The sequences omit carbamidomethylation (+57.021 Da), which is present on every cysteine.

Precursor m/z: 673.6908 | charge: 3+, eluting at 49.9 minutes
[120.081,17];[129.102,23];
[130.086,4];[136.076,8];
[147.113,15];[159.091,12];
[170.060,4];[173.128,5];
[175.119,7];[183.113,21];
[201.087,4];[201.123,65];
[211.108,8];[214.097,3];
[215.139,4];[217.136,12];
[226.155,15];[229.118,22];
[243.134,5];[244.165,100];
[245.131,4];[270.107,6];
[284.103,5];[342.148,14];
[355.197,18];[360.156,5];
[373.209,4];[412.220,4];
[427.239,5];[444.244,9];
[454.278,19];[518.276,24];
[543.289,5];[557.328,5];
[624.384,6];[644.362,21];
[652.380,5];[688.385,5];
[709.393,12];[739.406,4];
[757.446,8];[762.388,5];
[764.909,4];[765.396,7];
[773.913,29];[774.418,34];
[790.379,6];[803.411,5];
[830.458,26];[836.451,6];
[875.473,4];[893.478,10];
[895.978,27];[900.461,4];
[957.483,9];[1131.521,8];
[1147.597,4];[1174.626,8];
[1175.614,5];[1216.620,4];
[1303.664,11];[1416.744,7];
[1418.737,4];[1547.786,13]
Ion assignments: 147.11 (y1 +K), 244.17 (y2 +P), 373.21 (y3 +E), 444.24 (y4 +A), 557.33 (y5 +L), 644.36 (y6 +S), 757.45 (y7 +L), 709.39 (y12^2), 773.91 (y13^2 +E), 830.46 (y14^2 +L), 895.98 (y15^2 +M), 229.12 (b2 +EV), 360.16 (b3 +M), 129.10 (y1-18), 130.09 (y1-17), 226.16 (y2-18), 355.20 (y3-18), 764.91 (y13-18^2), 765.40 (y13-17^2), 211.11 (b2-18), 342.15 (b3-18), 1131.52 (b9-18), 201.12 (a2), 201.09 (int(AE)), 215.14 (int(LE-28)), 217.14 (int(ML-28)), 243.13 (int(LE)), 245.13 (int(ML)), 136.08 (Y immonium), 774.42 (y13^2 13C)
Candidates, best first:
* EVMLENYRNLLSLAEPK (confidence 0.99)
Mods: none
Chemical formula: C89H147N23O28S
Error: -0.0 ppm
Bonds covered: 11 of 16
Neutral mass: 2018.051 Da

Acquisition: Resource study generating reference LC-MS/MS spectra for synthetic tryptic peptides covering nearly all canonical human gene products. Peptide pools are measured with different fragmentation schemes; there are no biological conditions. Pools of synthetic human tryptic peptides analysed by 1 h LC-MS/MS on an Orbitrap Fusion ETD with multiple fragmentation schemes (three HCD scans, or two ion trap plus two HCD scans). Recorded for this sample: run type: standard. Fragmentation was carried out by HCD. The peptides are synthetic standards.